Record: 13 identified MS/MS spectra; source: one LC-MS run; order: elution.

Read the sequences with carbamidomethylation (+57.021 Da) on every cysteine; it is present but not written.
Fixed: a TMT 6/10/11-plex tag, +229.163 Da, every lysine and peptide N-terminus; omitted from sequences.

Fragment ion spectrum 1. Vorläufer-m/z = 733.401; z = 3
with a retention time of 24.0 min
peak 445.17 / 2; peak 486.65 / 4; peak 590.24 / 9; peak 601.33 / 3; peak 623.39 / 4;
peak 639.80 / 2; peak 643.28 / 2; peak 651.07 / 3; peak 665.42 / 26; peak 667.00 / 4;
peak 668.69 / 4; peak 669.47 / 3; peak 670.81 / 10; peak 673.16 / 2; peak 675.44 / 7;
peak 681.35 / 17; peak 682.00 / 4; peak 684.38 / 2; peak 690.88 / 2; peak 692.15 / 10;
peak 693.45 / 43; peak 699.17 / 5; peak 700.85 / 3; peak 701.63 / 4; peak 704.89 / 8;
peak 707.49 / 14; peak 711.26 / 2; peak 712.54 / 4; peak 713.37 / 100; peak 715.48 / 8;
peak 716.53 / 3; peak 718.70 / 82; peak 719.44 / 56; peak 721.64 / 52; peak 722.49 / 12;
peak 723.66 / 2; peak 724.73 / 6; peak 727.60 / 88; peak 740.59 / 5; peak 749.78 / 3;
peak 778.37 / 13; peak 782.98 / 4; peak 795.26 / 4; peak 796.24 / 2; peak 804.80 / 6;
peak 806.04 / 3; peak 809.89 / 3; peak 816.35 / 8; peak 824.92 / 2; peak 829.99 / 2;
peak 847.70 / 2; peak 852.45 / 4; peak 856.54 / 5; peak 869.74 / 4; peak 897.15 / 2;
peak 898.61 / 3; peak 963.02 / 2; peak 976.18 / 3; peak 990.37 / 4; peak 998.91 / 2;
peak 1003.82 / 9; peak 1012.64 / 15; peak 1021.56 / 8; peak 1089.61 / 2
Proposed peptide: TRRPEMLLRPESCPAR (98%)
Calculated monoisotopic mass: 2197.1775 Da; Intensity explained: 33%; From protein: Agrin (AGRN, O00468); Species: Homo sapiens; Neutral mass: 2197.181 Da; Residues the ladder does not order: T1-R2, P4-E5, M6-R9, S12-A15
Fragment assignments:
ion	m/z
prec-H2O^3+	727.60
y6	719.44
y11^2+	665.42
b15^2+	1012.64
y13^2+	778.37
b9^2+	692.15
b15-H2O^2+	1003.82
y5	590.24
y7	816.35
y14^2+	856.54
b3	643.28

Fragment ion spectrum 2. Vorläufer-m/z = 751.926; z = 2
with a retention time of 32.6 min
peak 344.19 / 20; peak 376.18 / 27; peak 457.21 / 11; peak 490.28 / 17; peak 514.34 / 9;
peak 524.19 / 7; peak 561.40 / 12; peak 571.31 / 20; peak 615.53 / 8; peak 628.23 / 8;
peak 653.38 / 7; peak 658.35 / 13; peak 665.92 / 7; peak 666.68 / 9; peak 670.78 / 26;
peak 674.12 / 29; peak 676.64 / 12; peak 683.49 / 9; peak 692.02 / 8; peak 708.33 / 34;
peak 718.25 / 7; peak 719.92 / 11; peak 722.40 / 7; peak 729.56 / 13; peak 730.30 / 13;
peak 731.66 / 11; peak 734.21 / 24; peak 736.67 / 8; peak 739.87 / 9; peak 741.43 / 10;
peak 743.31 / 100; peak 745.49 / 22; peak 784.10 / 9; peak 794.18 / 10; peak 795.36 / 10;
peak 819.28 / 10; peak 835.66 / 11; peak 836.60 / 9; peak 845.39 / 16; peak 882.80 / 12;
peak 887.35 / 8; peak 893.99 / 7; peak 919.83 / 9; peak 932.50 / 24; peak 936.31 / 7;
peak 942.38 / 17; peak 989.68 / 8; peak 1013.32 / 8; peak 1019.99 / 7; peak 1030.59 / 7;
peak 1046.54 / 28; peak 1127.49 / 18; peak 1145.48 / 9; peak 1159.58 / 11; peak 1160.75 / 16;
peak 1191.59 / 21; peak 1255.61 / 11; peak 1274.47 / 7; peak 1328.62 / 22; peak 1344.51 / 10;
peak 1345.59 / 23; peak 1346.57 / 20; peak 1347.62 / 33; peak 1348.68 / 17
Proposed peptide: NINSHFANK (99%)
Calculated monoisotopic mass: 1501.8407 Da; Intensity explained: 39%; From protein: Centromere/kinetochore protein zw10 homolog (ZW10, O43264); Species: Homo sapiens; Neutral mass: 1501.837 Da; Residues the ladder does not order: none
Fragment assignments:
ion	m/z
prec-H2O^2+	743.31
y4	708.33
y7	1046.54
y1	376.18
y6	932.50
b3	571.31
b1	344.19
b8	1127.49
y2	490.28
b6	942.38
y5	845.39
b4	658.35
y3	561.40
y8	1159.58
b2	457.21
b5	795.36

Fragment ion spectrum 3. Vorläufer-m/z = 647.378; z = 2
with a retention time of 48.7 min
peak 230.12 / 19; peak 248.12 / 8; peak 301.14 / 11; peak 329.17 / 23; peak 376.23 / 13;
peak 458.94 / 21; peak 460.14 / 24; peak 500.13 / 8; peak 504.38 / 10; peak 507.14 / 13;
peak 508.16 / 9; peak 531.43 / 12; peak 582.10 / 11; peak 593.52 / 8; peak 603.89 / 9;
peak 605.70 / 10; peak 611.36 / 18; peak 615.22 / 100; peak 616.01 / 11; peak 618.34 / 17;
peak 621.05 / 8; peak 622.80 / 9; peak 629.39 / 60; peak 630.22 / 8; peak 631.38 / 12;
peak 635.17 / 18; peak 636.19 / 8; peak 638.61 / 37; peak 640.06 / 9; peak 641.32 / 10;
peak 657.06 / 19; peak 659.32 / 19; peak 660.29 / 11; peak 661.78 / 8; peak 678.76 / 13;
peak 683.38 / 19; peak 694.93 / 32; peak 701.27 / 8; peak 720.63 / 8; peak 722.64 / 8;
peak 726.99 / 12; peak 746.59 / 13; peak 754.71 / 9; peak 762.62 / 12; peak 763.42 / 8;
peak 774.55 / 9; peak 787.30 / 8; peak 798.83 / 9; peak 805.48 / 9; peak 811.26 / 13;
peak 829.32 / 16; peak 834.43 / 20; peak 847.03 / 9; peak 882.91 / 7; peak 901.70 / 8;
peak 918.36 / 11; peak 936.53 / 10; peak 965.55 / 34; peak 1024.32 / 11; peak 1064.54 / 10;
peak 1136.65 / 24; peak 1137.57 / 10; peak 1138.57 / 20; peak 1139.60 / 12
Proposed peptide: VMAQQMK (90%)
Calculated monoisotopic mass: 1292.7350 Da; Intensity explained: 25%; From protein: Inactive phospholipase C-like protein 1 (PLCL1, Q15111); Species: Homo sapiens; Neutral mass: 1292.741 Da; Residues the ladder does not order: none
Fragment assignments:
ion	m/z
prec-H2O^2+	638.61
y6	965.55
b2	460.14
b1	329.17
y5	834.43
b4	659.32
y3-NH3	618.34
y2	507.14
y1	376.23
a1	301.14
b6	918.36
b4-H2O	641.32
y4	763.42
b5	787.30

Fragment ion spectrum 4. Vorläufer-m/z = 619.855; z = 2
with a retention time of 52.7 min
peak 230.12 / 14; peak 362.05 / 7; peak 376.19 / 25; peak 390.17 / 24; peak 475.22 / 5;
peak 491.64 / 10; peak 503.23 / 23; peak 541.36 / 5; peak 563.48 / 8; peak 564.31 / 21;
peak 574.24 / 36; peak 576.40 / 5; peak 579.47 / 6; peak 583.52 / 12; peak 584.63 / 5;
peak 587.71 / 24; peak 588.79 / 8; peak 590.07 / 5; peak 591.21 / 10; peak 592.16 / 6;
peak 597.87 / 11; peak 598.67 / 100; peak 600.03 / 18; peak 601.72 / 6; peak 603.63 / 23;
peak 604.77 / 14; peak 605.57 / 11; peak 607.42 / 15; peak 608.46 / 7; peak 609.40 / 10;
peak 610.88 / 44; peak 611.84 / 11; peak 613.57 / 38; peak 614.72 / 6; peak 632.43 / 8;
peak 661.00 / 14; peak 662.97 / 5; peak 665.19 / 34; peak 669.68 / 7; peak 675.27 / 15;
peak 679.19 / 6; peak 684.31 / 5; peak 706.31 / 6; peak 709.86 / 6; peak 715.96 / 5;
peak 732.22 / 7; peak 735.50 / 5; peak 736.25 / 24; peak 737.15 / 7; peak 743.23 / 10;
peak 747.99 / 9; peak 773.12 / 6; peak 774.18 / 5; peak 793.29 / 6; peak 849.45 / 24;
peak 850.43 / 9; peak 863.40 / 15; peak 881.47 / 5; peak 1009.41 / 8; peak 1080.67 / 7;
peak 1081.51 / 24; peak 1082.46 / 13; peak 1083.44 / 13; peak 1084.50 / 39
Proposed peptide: CLATGMK (99%)
Calculated monoisotopic mass: 1237.6928 Da; Intensity explained: 35%; From protein: Retinoic acid receptor RXR-beta (RXRB, P28702); Species: Homo sapiens; Neutral mass: 1237.695 Da; Residues the ladder does not order: none
Fragment assignments:
ion	m/z
prec-H2O^2+	610.88
b3	574.24
y4	665.19
y1	376.19
y5	736.25
b1	390.17
y6	849.45
b2	503.23
y3	564.31
b4	675.27
b6	863.40
y6 13C	850.43
b5	732.22
a1	362.05
y5 13C	737.15
a2	475.22

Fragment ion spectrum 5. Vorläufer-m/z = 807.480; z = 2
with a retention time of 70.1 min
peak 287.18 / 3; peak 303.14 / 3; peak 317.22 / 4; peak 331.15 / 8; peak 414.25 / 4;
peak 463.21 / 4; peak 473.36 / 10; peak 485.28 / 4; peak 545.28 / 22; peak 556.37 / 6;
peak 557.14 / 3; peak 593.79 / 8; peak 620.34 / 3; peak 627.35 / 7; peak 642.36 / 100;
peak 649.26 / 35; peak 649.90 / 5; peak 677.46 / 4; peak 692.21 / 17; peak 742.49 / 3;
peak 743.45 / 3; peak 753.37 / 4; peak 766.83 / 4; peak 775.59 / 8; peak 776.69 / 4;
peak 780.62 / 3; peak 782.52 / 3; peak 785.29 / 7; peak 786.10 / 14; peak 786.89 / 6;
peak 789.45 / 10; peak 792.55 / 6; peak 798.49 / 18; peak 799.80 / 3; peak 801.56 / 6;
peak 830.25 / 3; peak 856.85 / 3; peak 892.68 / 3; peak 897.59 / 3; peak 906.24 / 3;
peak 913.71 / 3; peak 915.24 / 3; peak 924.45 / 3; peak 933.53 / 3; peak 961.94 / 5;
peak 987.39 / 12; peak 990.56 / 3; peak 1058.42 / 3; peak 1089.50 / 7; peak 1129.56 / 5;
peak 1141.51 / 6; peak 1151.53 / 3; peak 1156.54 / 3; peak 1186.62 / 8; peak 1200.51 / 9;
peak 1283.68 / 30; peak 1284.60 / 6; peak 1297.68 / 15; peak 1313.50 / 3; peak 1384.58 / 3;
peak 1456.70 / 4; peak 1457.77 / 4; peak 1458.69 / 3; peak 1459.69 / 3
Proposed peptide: SPPLGGAQTISK (85%)
Calculated monoisotopic mass: 1612.9554 Da; Intensity explained: 20%; From protein: Friend leukemia integration 1 transcription factor (FLI1, Q01543); Species: Homo sapiens; Neutral mass: 1612.945 Da; Residues the ladder does not order: P3-L4, G6-Q8, T9-I10, S11-K12
Fragment assignments:
ion	m/z
y11^2+	649.26
prec-H2O^2+	798.49
y11	1297.68
y10	1200.51
b2	414.25
y4	677.46
b1	317.22
y2	463.21
y8	990.56
b10	1151.53
y7	933.53

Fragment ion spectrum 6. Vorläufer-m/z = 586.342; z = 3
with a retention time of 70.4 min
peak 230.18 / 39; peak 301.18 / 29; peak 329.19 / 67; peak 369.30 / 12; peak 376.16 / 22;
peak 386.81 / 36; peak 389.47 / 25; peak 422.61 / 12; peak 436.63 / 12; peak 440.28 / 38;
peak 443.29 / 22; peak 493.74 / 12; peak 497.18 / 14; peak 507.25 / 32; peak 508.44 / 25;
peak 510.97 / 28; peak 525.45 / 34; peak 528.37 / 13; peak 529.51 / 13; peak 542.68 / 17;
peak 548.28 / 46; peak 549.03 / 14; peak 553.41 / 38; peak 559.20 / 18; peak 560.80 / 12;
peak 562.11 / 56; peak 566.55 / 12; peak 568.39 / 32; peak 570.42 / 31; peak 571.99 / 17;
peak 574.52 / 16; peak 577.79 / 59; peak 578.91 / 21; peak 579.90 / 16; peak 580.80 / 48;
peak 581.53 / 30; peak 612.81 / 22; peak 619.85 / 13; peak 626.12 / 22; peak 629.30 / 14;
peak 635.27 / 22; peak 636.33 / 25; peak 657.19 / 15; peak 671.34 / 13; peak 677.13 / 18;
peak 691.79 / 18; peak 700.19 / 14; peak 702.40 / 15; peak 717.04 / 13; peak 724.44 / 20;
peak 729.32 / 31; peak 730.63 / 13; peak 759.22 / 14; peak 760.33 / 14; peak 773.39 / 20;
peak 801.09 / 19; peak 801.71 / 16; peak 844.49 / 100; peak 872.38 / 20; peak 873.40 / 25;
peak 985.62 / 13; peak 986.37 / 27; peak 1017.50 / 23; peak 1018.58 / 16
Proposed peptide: ASSNLGIIHQMK (99%)
Calculated monoisotopic mass: 1756.0071 Da; Intensity explained: 23%; From protein: Tetratricopeptide repeat protein 28 (TTC28, Q96AY4); Species: Homo sapiens; Neutral mass: 1756.004 Da; Residues the ladder does not order: S2-L5
Fragment assignments:
ion	m/z
b9^2+	562.11
y4^2+	386.81
y2	507.25
y11^2+	729.32
b1	301.18
y1	376.16
y5^2+	443.29
y3	635.27
b10^2+	626.12
b7	872.38
b5	702.40
b6	759.22
y7^2+	528.37
b8	985.62
b7^2+	436.63

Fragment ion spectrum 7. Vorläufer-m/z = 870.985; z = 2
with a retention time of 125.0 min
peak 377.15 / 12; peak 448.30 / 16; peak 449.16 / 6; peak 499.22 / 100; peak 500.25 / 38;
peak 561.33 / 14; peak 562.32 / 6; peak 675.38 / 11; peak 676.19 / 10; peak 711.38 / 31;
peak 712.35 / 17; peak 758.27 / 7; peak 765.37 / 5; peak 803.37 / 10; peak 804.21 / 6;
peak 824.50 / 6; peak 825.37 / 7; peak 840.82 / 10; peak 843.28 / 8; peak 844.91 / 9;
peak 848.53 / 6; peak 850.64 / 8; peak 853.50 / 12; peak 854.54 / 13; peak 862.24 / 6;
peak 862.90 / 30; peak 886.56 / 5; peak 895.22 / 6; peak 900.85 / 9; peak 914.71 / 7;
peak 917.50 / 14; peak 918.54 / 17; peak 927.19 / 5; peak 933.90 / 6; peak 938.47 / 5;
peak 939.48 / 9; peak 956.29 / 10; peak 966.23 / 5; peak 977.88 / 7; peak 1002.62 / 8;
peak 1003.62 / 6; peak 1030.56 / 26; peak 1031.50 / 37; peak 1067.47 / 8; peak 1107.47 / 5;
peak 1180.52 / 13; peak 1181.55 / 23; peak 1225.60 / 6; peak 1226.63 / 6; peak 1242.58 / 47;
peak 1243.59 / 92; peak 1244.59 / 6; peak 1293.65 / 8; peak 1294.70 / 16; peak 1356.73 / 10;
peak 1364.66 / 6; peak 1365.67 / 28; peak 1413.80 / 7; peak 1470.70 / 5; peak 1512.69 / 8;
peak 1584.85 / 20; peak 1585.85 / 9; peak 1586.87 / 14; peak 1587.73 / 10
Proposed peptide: FALNQNLPDLGGPR (99%)
Calculated monoisotopic mass: 1739.9522 Da; Intensity explained: 46%; From protein: KN motif and ankyrin repeat domain-containing protein 3 (KANK3, Q6NY19); Species: Homo sapiens; Neutral mass: 1739.955 Da; Residues the ladder does not order: P8-D9, L10-R14
Fragment assignments:
ion	m/z
y5	499.22
b9	1242.58
y5 13C	500.25
y7	711.38
prec-NH3^2+	862.90
b7	1030.56
y7 13C	712.35
b2	448.30
b3	561.33
b6	917.50
y11	1180.52
b1	377.15
b4	675.38
b5	803.37
y12	1293.65
b5 13C	804.21
b3 13C	562.32
b9-NH3	1225.60
y8	824.50
y13	1364.66
b2 13C	449.16
b9-NH3 13C	1226.63
y9	938.47

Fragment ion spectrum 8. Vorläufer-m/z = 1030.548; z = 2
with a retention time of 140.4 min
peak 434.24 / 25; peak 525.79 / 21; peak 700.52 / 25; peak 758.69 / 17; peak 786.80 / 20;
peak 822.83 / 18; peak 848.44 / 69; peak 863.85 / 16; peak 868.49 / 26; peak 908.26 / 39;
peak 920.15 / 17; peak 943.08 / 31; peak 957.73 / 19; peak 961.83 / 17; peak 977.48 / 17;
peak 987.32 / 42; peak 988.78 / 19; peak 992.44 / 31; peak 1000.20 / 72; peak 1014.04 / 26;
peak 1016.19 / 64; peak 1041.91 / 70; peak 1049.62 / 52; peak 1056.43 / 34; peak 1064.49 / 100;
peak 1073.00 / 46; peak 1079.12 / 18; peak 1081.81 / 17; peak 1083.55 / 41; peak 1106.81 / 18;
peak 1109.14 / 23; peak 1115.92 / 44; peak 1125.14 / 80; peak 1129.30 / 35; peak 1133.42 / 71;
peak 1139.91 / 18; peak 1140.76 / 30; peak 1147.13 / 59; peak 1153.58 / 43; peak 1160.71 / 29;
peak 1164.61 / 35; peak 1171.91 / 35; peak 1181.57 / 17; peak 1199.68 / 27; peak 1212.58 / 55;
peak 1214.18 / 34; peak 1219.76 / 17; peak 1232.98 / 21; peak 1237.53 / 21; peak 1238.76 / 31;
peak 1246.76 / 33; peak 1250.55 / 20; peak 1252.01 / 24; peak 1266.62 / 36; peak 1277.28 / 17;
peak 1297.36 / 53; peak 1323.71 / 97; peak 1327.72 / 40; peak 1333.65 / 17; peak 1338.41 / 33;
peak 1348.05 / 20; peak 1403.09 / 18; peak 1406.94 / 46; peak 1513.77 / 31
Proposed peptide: GFLWDEGFHQLVVQR (90%)
Calculated monoisotopic mass: 2059.0842 Da; Intensity explained: 13%; From protein: Mannosyl-oligosaccharide glucosidase (MOGS, Q13724); Species: Homo sapiens; Neutral mass: 2059.081 Da; Residues the ladder does not order: G1-F2, G7-F8, H9-R15
Fragment assignments:
ion	m/z
b5	848.44
y10	1212.58
y9	1083.55
y11	1327.72
y12	1513.77
b2	434.24
b8	1181.57
b6	977.48

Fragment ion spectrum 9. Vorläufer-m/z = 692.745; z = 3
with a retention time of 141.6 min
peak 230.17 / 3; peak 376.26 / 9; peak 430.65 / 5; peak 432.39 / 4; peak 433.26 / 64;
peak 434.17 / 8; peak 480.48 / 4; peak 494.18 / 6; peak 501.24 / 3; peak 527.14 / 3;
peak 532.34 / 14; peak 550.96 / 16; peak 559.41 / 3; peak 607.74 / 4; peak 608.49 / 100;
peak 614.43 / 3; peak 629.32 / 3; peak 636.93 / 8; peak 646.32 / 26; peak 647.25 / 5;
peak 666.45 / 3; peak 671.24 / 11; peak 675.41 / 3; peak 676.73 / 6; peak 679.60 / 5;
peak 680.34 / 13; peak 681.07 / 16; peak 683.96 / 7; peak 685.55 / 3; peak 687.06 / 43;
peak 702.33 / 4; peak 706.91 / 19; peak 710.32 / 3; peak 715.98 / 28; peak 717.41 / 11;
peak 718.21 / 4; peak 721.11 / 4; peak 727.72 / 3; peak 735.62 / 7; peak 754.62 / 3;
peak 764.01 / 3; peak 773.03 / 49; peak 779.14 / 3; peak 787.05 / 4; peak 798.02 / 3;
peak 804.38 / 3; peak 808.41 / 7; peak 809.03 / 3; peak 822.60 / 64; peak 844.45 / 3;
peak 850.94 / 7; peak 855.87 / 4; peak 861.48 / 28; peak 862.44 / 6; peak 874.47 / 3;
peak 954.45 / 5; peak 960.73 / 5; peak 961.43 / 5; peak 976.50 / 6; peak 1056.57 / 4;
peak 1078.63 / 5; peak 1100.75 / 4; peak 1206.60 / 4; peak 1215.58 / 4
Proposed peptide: RDIIFLLDGSANVGK (99%)
Calculated monoisotopic mass: 2075.2145 Da; Intensity explained: 78%; From protein: Collagen alpha-3(VI) chain (COL6A3, P12111); Species: Homo sapiens; Neutral mass: 2075.213 Da; Residues the ladder does not order: R1-D2
Fragment assignments:
ion	m/z
b8^2+	608.49
b13^2+	822.60
y2	433.26
b12^2+	773.03
prec-H2O^3+	687.06
b11^2+	715.98
y7	861.48
y4	646.32
b11-H2O^2+	706.91
b7^2+	550.96
y3	532.34
b10^2+	680.34
y5	717.41
b10-H2O^2+	671.24
y1	376.26
b9^2+	636.93
y2 13C	434.17
b14^2+	850.94
y7 13C	862.44
y8	976.50
y4 13C	647.25
y5 13C	718.21
b7	1100.75
y6	804.38
b2	501.24
b5	874.47
y4-NH3	629.32
y11^2+	675.41
y7-NH3	844.45
b3	614.43

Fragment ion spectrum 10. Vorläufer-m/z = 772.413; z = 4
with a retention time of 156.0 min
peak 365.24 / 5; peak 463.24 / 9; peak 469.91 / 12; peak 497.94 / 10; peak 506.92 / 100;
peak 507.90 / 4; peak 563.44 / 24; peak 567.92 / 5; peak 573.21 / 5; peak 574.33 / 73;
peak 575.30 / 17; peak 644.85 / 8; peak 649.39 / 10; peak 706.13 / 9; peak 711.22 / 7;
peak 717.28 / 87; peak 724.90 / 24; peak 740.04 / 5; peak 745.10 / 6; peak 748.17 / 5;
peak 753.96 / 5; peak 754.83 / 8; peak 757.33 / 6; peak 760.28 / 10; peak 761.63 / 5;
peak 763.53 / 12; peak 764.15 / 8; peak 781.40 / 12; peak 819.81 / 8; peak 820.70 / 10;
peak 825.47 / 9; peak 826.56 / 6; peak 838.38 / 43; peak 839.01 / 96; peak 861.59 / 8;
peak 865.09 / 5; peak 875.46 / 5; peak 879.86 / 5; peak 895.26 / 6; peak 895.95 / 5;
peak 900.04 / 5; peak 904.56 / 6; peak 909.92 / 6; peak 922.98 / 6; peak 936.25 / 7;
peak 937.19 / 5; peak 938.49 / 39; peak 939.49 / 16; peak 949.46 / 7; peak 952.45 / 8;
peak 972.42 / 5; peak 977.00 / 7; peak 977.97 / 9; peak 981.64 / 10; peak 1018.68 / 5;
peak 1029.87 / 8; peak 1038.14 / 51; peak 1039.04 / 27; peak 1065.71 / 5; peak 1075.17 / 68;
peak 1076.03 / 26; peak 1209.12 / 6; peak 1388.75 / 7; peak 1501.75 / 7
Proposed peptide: SSAVPPGLPVYLDLCYIPNHSNSK (99%)
Calculated monoisotopic mass: 3085.6312 Da; Intensity explained: 68%; From protein: Microtubule-associated protein 1B (MAP1B, P46821); Species: Homo sapiens; Neutral mass: 3085.623 Da; Residues the ladder does not order: S1-V4, P5-G7, P9-V10, P18-N22, S23-K24
Fragment assignments:
ion	m/z
y7^2+	506.92
y12^2+	839.01
y16^3+	717.28
b4	574.33
y16^2+	1075.17
b17^2+	1038.14
b8	938.49
y8^2+	563.44
y10^2+	724.90
b4 13C	575.30
b8 13C	939.49
b13^2+	763.53
b8^2+	469.91
y11^2+	781.40
b16^2+	981.64
b11^2+	649.39
b7	825.47
b12^2+	706.13
y2	463.24
y9^2+	644.85
y14^2+	977.00
b7 13C	826.56
b15^2+	900.04

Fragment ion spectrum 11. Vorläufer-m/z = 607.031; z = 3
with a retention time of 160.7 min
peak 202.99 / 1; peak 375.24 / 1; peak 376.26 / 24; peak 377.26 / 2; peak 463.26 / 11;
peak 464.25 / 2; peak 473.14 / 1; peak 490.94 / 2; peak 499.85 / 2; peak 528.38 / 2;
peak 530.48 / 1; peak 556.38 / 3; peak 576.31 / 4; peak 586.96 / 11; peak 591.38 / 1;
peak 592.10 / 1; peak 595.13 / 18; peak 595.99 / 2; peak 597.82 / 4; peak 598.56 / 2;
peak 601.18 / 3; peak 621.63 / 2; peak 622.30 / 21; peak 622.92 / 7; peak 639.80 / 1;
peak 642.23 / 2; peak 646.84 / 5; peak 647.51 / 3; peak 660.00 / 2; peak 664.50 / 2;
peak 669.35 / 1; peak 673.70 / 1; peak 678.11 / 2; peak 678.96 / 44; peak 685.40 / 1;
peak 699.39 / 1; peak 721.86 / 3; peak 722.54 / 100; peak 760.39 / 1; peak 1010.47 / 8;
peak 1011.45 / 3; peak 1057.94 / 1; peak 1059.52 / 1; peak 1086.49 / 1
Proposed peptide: MNSVVALDLAISK (90%)
Calculated monoisotopic mass: 1818.0691 Da; Intensity explained: 72%; From protein: Nidogen-1 (NID1, P14543); Species: Homo sapiens; Neutral mass: 1818.071 Da; Residues the ladder does not order: M1-L9
Fragment assignments:
ion	m/z
b12^2+	722.54
b11^2+	678.96
y1	376.26
b10^2+	622.30
b9^2+	586.96
y2	463.26
y3	576.31
prec-H2O^3+	601.18
y4	647.51
y1 13C	377.26
y2 13C	464.25

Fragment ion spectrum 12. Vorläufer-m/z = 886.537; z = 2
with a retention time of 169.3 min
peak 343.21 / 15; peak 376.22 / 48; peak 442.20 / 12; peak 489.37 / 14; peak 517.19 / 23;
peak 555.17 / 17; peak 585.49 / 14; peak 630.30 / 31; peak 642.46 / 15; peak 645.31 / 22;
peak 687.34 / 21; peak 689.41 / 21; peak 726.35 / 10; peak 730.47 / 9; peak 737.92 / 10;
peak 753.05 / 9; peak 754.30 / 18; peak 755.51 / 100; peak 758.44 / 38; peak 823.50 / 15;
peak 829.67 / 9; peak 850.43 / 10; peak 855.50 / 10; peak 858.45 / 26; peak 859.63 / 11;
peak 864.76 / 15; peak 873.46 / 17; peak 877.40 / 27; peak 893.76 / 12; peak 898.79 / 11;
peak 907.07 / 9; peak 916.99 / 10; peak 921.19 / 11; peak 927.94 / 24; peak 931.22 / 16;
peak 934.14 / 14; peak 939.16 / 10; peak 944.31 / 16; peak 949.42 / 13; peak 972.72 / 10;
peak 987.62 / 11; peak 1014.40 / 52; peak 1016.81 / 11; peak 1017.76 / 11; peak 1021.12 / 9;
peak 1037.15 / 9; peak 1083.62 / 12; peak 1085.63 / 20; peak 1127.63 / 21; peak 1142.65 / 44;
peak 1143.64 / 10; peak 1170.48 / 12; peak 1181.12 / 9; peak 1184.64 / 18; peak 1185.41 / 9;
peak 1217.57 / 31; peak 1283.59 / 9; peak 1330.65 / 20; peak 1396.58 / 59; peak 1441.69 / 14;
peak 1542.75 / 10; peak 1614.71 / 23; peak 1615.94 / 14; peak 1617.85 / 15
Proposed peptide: TWLGPEAVSLLK (99%)
Calculated monoisotopic mass: 1771.0650 Da; Intensity explained: 31%; From protein: Motile sperm domain-containing protein 2 (MOSPD2, Q8NHP6); Species: Homo sapiens; Neutral mass: 1771.059 Da; Residues the ladder does not order: P5-V8
Fragment assignments:
ion	m/z
b11	1396.58
y1	376.22
y9	1142.65
b3	630.30
prec-H2O^2+	877.40
b2	517.19
b4	687.34
y4	689.41
y8	1085.63
y2	489.37
y11	1441.69
b8	1083.62
b9	1170.48
y9 13C	1143.64
b10	1283.59

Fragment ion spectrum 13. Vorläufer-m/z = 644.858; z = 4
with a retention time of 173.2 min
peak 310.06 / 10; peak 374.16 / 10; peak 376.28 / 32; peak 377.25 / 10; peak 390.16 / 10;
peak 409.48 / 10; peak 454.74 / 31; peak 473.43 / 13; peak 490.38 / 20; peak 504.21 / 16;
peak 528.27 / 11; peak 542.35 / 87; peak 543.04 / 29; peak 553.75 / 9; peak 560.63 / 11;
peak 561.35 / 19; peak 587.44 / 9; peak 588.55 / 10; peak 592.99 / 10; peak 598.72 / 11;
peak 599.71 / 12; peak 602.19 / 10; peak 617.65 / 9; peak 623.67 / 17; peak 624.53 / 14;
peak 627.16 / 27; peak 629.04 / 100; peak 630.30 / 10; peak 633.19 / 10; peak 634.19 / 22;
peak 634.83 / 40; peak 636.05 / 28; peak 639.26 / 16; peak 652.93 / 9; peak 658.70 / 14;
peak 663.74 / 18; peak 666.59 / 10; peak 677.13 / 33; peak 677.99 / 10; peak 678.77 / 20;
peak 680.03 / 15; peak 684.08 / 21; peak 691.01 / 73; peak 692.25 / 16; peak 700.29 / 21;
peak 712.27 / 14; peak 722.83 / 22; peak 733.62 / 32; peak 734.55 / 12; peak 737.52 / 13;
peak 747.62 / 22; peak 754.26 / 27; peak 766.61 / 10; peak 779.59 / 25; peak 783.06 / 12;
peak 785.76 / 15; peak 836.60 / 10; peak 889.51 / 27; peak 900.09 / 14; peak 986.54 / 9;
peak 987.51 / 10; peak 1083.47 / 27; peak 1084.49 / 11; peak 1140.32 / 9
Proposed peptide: LEAVHEVLM[+15.9949]LLPPAHYETLR (99%)
Calculated monoisotopic mass: 2575.4035 Da; Intensity explained: 30%; From protein: Beta-chimaerin (CHN2, P52757); Species: Homo sapiens; Neutral mass: 2575.403 Da; Residues the ladder does not order: L1-H5, L8-M9, A14-R20
Fragment assignments:
ion	m/z
y9^2+	542.35
b10^2+	691.01
b9^2+	634.83
b6^2+	454.74
y7	889.51
y9	1083.47
b5	779.59
b11^2+	747.62
y13^2+	785.76
y10^2+	598.72
y9 13C	1084.49
y8	986.54

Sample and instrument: The sample comes from Homo sapiens. The study engineers an Fc-based transport vehicle binding CD98hc (SLC3A2) to carry antibodies across the blood-brain barrier, and characterises its kinetics and biodistribution in knock-in mice and cynomolgus monkeys. These runs are TMT-multiplexed proteomics of isolated brain vessels (capillaries), likely used to profile membrane transporter targets such as CD98hc at the blood-brain barrier. The runs are two TMT sets, each split into 8 high-pH fractions. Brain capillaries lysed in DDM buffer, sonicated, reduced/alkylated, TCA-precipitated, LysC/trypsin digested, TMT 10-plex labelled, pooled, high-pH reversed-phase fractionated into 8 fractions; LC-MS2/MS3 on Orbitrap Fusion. Cleavage enzyme: trypsin. MS/MS on Orbitrap Fusion, fragmentation by CID. MS2 resolution: low (0.5 m/z tolerance).